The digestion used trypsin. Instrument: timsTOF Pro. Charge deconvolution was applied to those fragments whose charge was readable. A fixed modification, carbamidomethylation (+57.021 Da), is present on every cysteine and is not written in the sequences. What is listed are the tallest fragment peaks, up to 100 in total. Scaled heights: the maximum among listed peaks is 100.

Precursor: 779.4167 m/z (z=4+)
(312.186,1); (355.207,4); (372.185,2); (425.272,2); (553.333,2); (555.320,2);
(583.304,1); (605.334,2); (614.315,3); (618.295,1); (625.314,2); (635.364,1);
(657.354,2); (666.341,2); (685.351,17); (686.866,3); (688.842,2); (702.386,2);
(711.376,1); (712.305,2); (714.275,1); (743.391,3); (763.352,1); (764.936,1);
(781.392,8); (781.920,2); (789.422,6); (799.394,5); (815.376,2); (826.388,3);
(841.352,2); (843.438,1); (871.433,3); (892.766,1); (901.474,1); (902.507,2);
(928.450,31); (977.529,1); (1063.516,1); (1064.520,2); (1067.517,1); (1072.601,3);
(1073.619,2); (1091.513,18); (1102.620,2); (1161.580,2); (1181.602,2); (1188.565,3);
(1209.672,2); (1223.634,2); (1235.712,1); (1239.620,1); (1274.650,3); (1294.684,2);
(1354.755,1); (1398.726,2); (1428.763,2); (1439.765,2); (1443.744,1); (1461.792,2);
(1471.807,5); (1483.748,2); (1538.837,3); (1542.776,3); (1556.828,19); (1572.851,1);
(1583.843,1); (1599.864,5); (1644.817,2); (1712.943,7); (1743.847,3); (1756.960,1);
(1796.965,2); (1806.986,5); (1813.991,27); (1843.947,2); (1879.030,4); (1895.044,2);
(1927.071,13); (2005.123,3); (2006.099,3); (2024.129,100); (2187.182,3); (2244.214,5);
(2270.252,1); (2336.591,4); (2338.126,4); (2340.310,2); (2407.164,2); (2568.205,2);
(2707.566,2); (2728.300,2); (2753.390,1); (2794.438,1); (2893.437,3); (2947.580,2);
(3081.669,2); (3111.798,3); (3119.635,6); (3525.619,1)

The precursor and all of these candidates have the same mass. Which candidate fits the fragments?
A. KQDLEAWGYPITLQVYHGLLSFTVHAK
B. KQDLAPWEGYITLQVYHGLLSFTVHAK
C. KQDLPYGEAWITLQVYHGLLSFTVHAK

Option A. The b and y ions that match come to 24 for A, 16 for B and 16 for C.

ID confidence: confident
Peak assignments:
* 2024.13 = y18
* 928.45 = b8
* 1813.99 = y16
* 1091.51 = b9
* 685.35 = b6
* 1927.07 = y17
* 1712.94 = y15
* 789.42 = y7
* 2244.21 = y20
* 1471.81 = y13
* 1599.86 = y14
* 355.21 = y3
* 2006.10 = y18-H2O
* 1188.57 = b10
* 2187.18 = y19
* 1072.60 = y10
* 686.87 = y12²⁺
* 871.43 = b7
* 614.32 = b5
* 1209.67 = y11
* 902.51 = y8
* 605.33 = y11²⁺
* 555.32 = y5
* 372.19 = b3
* 553.33 = internal PITLQ
* 425.27 = internal PITL
* 1064.52 = a9+i
* 702.39 = y6
* 657.35 = a6
* 1796.97 = y16-NH3
* 1063.52 = a9
* 843.44 = a7